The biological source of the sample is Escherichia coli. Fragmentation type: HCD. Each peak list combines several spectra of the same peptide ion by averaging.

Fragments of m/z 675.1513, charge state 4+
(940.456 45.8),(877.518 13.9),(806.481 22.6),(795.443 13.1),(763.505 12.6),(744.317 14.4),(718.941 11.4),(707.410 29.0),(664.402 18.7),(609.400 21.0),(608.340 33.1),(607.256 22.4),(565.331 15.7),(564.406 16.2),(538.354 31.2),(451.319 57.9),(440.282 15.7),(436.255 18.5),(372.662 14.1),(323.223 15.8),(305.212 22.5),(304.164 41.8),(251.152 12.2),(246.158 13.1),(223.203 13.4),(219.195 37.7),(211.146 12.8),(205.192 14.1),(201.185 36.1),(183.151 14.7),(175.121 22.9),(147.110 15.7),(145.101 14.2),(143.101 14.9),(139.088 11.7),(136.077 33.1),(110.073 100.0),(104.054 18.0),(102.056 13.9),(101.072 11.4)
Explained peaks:
mz,ion
451.319,y1
538.354,y2
609.400,y3
664.402,y16+++
608.340,b3
707.410,b4
806.481,b5
877.518,b6
718.941,b11++
102.056,E immonium
104.054,M immonium
110.073,H immonium
305.212,whole tag
Leading candidate: [+304.2054]-TMAVVAPLVLHLPAEEIASK[+304.2054]
Confidence in the match: 90%
Mods: an iTRAQ 8-plex tag on the N-terminus and an iTRAQ 8-plex tag on K20; Formula: C109[13C]14H209N29[15N]2O33S; Explained intensity: 43%; From protein: PTS system glucose-specific EIICB component (ptsG, P69786); Position in protein: 92-111; Species: Escherichia coli